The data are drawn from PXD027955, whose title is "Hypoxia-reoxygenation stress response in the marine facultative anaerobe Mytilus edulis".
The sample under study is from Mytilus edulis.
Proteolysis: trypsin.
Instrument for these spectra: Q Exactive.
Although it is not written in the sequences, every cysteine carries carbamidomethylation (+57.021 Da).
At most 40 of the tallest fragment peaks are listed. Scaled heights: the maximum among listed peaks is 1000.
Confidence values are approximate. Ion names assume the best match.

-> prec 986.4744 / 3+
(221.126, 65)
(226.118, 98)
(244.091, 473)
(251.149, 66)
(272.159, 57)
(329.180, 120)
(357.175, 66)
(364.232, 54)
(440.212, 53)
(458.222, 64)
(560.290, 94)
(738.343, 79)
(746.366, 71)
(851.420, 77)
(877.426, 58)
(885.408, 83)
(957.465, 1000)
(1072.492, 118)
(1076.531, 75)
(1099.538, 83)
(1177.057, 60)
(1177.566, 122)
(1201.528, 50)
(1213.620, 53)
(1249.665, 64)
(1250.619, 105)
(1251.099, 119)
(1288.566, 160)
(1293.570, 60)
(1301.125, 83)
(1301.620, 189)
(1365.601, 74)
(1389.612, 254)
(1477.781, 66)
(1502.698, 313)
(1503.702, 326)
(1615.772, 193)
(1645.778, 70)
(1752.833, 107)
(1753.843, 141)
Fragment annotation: b3 (244.091) | LH internal (251.149) | GLT internal (272.159) | a4 (329.180) | b4 (357.175) | ILH internal (364.232) | b5-H2O (440.212) | b5 (458.222) | y4 (560.290) | y5 (746.366) | y7 (957.465) | y8 (1072.492) | y20++ (1177.057) | y20++ isotope (1177.566) | y9 (1201.528) | y10 (1288.566) | y22++ (1301.125) | y22++ isotope (1301.620) | y11 (1389.612) | y12 (1502.698) | y12 isotope (1503.702) | y13 (1615.772) | y14 (1752.833) | y14 isotope (1753.843)
Candidates:
1. DAGLTFSDGDILHILTSEDPNWWQAR | secure, 99%
Modified residues: none
Error: +0.8 ppm
Explained intensity: 78%
Bonds covered: 14 of 25
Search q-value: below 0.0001
Order not fixed by the main ion series: D1-G3, S7-L12, P20-N21, W23-R26